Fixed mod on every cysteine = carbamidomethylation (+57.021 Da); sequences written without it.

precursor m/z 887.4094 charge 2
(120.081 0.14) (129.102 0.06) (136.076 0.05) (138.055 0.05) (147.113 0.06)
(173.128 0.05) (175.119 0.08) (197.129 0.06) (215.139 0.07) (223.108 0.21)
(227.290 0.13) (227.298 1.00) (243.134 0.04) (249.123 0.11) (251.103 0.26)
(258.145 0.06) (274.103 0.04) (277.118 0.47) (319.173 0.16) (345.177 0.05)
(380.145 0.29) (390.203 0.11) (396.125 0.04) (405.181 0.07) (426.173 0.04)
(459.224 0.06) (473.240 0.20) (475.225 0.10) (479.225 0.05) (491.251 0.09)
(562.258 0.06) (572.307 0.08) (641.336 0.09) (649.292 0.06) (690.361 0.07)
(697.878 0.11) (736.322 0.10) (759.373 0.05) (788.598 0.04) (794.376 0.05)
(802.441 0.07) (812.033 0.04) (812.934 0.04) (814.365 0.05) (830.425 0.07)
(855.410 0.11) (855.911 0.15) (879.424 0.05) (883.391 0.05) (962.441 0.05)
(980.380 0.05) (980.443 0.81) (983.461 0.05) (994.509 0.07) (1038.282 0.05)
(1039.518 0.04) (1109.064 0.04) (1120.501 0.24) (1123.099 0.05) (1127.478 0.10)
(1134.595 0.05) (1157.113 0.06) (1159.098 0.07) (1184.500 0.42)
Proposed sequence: FEITVGM[+15.9949]PFSSGADGSR
How sure: 0.99
Elemental formula: C76H116N20O27S; Calculated mass: 1772.8039 Da; Mass error: +0.2 ppm; Cleavages seen: 12 of 16; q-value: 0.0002; Protein match: Wolframin (WFS1, O76024); Position in protein: 775-791; Organism: Homo sapiens; Measured neutral mass: 1772.804 Da; Order taken from the database: F1-E2, G12-D14, G15-S16
Ion assignments: 980.44 [y(10)], 277.12 [b(2)], 1184.50 [y(12)], 1120.50 [y(12)-CH4SO], 473.24 [b(4)-H2O], 319.17 [y(3)], 855.91 [parent-CH4SO(2+)+i], 120.08 [immonium F], 249.12 [a(2)], 855.41 [parent-CH4SO(2+)], 390.20 [b(3)], 736.32 [y(8)], 1127.48 [y(11)], 491.25 [b(4)], 572.31 [b(5)-H2O], 175.12 [y(1)], 405.18 [int. TVGM[+15.9949]], 215.14 [int. IT], 562.26 [y(6)], 649.29 [y(7)], 258.15 [int. TVG], 197.13 [int. IT-H2O], 962.44 [y(10)-H2O], 883.39 [y(9)], 794.38 [b(7)], 243.13 [int. EI]

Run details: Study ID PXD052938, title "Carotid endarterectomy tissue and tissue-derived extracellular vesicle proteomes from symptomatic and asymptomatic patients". In terms of species, the sample is from Homo sapiens. The protein sample was treated with trypsin for digestion. The measurements used Orbitrap Exploris 480 as the mass spectrometer and HCD for fragmentation.